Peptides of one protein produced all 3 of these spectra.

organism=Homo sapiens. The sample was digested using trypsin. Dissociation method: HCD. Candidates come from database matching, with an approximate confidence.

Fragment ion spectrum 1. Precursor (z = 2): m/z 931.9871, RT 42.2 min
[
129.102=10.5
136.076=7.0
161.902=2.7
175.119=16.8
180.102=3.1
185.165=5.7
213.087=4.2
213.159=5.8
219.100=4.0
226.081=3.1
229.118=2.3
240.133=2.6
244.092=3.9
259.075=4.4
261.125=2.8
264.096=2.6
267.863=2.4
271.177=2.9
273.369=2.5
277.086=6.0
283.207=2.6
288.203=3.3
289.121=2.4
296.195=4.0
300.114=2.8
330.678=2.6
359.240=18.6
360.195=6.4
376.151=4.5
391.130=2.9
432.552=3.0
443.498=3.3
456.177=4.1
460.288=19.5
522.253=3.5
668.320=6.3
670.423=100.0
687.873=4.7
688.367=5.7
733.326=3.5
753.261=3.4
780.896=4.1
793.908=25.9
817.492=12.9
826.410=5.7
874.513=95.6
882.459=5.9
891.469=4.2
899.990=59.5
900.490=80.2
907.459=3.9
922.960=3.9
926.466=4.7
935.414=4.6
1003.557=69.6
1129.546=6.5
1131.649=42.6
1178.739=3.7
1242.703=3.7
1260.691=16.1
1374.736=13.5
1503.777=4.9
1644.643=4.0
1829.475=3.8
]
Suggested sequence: VLM[Oxidation]ENEKEGFPITALR (99%)
Fragment annotation: 175.12 is y1 | 288.20 is y2 | 359.24 is y3 | 460.29 is y4 | 670.42 is y6 | 817.49 is y7 | 874.51 is y8 | 1003.56 is y9 | 1131.65 is y10 | 1260.69 is y11 | 1374.74 is y12 | 687.87 is y12++ | 1503.78 is y13 | 882.46 is y15++ | 213.16 is b2 | 360.20 is b3 | 271.18 is y2-NH3 | 296.20 is b3-CH4SO | 668.32 is b6-CH4SO | 1129.55 is b10-CH4SO | 185.17 is a2 | 899.99 is prec-CH4SO++ | 226.08 is int(EN-H2O) | 244.09 is int(EN) | 259.08 is int(M[Oxidation]E-H2O) | 261.13 is int(LM[Oxidation]) | 277.09 is int(M[Oxidation]E) | 391.13 is int(M[Oxidation]EN) | 900.49 is prec-CH4SO++ iso1

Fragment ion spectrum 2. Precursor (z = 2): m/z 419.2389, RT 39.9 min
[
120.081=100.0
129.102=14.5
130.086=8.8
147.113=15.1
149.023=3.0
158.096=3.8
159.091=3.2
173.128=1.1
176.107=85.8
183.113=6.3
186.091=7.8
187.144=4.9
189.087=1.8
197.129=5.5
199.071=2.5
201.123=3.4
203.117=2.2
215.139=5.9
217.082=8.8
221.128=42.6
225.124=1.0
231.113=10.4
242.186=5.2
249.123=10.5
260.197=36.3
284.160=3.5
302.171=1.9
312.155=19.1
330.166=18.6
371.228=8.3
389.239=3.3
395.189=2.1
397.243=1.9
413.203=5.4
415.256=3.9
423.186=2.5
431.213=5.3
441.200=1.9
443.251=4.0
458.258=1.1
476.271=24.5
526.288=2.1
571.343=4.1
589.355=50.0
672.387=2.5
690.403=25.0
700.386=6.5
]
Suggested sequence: FTLSEIK (99%)
Fragment annotation: 147.11 is y1 | 260.20 is y2 | 389.24 is y3 | 476.27 is y4 | 589.36 is y5 | 690.40 is y6 | 249.12 is b2 | 129.10 is y1-H2O | 130.09 is y1-NH3 | 242.19 is y2-H2O | 371.23 is y3-H2O | 458.26 is y4-H2O | 571.34 is y5-H2O | 672.39 is y6-H2O | 231.11 is b2-H2O | 221.13 is a2 | 173.13 is int(LS-CO) | 183.11 is int(LS-H2O) | 187.14 is int(TL-CO) | 189.09 is int(SE-CO) | 197.13 is int(TL-H2O) | 199.07 is int(SE-H2O) | 201.12 is int(LS) | 215.14 is int(TL) | 217.08 is int(SE) | 284.16 is int(TLS-H2O) | 302.17 is int(TLS) | 312.16 is int(LSE-H2O) | 330.17 is int(LSE) | 431.21 is int(TLSE) | 443.25 is int(LSEI) | 120.08 is imm. F

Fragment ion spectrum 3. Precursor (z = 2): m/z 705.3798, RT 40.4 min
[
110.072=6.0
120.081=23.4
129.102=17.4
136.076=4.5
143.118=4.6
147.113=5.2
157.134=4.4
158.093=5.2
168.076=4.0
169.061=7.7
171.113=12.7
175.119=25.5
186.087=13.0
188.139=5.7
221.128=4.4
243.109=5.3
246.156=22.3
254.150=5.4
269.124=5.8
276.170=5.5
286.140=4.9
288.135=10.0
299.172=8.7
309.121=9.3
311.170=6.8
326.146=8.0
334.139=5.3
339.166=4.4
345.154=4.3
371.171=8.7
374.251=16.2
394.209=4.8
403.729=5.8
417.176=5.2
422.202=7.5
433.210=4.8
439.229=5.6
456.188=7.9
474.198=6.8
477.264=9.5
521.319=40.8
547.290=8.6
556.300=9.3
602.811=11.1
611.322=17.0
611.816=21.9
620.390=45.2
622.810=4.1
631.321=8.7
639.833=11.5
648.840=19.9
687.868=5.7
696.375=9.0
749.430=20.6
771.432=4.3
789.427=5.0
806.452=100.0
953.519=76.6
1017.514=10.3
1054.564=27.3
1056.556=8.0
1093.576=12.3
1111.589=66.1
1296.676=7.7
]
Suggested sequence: IGQGTFGEVFKAR (99%)
Fragment annotation: 175.12 is y1 | 246.16 is y2 | 374.25 is y3 | 521.32 is y4 | 620.39 is y5 | 749.43 is y6 | 806.45 is y7 | 403.73 is y7++ | 953.52 is y8 | 477.26 is y8++ | 1054.56 is y9 | 1111.59 is y10 | 556.30 is y10++ | 1296.68 is y12 | 648.84 is y12++ | 171.11 is b2 | 299.17 is b3 | 158.09 is y1-NH3 | 789.43 is y7-NH3 | 1093.58 is y10-H2O | 547.29 is y10-H2O++ | 611.32 is y11-H2O++ | 611.82 is y11-NH3++ | 639.83 is y12-H2O++ | 339.17 is b4-NH3 | 439.23 is b5-H2O | 143.12 is a2 | 696.38 is prec-H2O++ | 186.09 is int(GQ) | 243.11 is int(GQG) | 276.17 is int(FK) | 286.14 is int(GEV) | 334.14 is int(FGE) | 433.21 is int(FGEV) | 120.08 is imm. F

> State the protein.
Cyclin-dependent kinase 9 (CDK9, P50750).

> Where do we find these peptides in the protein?
IGQGTFGEVFKAR (25-37), VLMENEKEGFPITALR (50-65), FTLSEIK (121-127).

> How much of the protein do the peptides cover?
Residues covered: 36; residues in the protein: 372; coverage: 10%.